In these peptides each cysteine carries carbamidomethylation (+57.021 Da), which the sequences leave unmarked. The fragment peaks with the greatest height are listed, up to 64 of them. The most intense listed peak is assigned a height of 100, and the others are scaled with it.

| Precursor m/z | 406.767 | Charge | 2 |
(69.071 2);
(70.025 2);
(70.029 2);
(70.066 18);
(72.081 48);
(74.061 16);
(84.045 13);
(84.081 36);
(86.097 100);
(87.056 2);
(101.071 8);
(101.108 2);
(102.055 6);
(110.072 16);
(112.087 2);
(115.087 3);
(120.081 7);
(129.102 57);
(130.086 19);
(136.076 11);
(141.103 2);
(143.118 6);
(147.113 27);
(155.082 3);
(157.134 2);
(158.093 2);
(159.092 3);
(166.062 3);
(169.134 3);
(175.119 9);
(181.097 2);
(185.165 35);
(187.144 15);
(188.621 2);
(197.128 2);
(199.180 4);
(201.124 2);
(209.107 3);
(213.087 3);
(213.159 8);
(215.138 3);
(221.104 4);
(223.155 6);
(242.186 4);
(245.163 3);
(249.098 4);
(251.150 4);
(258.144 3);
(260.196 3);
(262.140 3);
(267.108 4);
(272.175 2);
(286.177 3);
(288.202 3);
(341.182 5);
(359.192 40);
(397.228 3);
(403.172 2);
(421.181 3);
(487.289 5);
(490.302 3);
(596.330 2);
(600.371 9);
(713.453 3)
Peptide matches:
- VILKPDK, 99%
Modified residues: none
Formula: C38H69N9O10
Monoisotopic mass: 811.5167 Da
From protein: Pre-mRNA-processing-splicing factor 8 (PRPF8, Q6P2Q9)
Location: 1952-1958
Measured neutral mass: 811.519 Da
Annotated peaks: immonium P = 70.07 | immonium V = 72.08 | immonium K-NH3 = 84.08 | immonium L/I = 86.10 | immonium K = 101.11 | y1-H2O = 129.10 | y1-NH3 = 130.09 | y1 = 147.11 | a2 = 185.17 | internal PD = 213.09 | b2 = 213.16 | internal LK = 242.19 | y2 = 262.14 | y3-H2O = 341.18 | y3 = 359.19 | y4 = 487.29 | y5 = 600.37 | y6 = 713.45

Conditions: Sample: Homo sapiens. Recorded for this sample: strain: UM-UC-3; material: cultured cells; genotype: HDAC5 overexpression (lentiviral); health: urothelial carcinoma; medium: DMEM GlutaMAX with 10% fetal calf serum. enzyme=trypsin. Mass spectrometer Q Exactive, fragmentation HCD.